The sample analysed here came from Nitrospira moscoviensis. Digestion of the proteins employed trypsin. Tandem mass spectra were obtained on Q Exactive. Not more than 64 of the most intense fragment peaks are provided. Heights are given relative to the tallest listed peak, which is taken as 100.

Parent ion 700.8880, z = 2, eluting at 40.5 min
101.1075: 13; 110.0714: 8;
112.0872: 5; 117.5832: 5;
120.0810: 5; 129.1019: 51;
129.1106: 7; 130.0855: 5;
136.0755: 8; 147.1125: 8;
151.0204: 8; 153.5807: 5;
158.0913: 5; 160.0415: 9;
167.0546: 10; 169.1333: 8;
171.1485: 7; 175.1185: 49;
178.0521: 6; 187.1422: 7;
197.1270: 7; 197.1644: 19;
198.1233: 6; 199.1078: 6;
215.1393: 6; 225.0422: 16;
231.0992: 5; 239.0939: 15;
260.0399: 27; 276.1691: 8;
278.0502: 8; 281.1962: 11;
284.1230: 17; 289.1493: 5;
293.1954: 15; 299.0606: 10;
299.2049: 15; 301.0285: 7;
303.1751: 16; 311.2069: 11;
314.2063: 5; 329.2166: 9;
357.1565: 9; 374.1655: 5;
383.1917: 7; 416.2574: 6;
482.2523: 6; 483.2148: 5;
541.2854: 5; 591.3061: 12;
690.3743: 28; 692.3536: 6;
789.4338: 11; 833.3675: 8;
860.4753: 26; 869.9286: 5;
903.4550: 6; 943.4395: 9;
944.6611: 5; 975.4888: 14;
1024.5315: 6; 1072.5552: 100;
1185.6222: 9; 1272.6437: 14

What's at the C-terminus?
Arginine, R.

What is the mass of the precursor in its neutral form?
1399.761 Da, i.e. (m/z − 1.00728) × 2.

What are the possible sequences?
KSLPDAVVTVTDR
Probability: 0.99

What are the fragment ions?
| m/z | ion |
|---|---|
| 101.1075 | a1 |
| 112.0872 | R-NH3 immonium |
| 158.0913 | y1-NH3 |
| 175.1185 | y1 |
| 198.1233 | b2-H2O |
| 199.1078 | b2-NH3 |
| 284.1230 | internal PDA |
| 311.2069 | b3-H2O |
| 329.2166 | b3 |
| 374.1655 | y3-NH3 |
| 383.1917 | internal PDAV |
| 591.3061 | y5 |
| 690.3743 | y6 |
| 789.4338 | y7 |
| 860.4753 | y8 |
| 1072.5552 | y10 |